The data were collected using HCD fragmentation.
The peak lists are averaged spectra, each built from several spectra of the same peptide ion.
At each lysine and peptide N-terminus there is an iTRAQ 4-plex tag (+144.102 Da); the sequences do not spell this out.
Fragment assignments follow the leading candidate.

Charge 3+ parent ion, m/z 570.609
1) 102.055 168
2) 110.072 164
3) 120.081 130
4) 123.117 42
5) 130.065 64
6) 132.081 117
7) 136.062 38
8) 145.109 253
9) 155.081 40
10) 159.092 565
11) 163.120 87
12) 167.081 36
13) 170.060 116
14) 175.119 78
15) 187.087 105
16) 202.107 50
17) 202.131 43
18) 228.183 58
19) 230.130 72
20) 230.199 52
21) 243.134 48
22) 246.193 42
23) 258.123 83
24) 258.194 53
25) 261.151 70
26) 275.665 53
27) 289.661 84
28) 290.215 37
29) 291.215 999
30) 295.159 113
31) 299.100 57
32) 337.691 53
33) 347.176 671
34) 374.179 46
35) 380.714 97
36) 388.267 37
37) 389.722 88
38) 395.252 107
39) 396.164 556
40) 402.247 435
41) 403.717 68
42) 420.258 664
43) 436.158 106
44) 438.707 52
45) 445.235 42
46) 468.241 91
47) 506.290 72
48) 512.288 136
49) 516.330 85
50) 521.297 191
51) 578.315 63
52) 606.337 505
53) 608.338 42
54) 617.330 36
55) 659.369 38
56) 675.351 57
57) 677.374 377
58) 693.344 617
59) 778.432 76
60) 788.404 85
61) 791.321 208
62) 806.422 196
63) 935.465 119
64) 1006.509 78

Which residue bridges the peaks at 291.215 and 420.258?
The step is 129.043; glutamate (E) has residue mass 129.043 and matches it.

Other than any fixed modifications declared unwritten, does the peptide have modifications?
Reportable modification: yes; phosphorylation on S4.

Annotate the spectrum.
291.215 (y1), 420.258 (y2), 606.337 (y3), 677.374 (y4), 806.422 (y5), 258.194 (b1), 395.252 (b2), 791.321 (b6), 396.164 (b6(2+)), 402.247 (y2-H2O), 295.159 (y3-NH3(2+)), 659.369 (y4-H2O), 788.404 (y5-H2O), 521.297 (b4-H3PO4), 261.151 (b4-H3PO4(2+)), 578.315 (b5-H3PO4), 289.661 (b5-H3PO4(2+)), 693.344 (b6-H3PO4), 347.176 (b6-H3PO4(2+)), 935.465 (b8-H3PO4), 468.241 (b8-H3PO4(2+)), 1006.509 (b9-H3PO4), 230.199 (a1), 230.130 (int AW-CO), 243.134 (int LE), 258.123 (int AW), 102.055 (immonium E), 110.072 (immonium H), 159.092 (immonium W), 145.109 (cleaved tag)

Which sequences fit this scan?
LHGS[Phospho]GDLEAWEK
P(correct): 99%
Other candidates: none close

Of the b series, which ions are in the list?
b1, b2 and b6.

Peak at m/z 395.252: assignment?
The peak at m/z 395.252 belongs to b2, i.e. the first 2 residues (LH), charge 1+.

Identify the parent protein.
Cytosol aminopeptidase (Lap3, Q9CPY7), residues 177 to 188.

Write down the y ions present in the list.
y1, y2, y3, y4 and y5.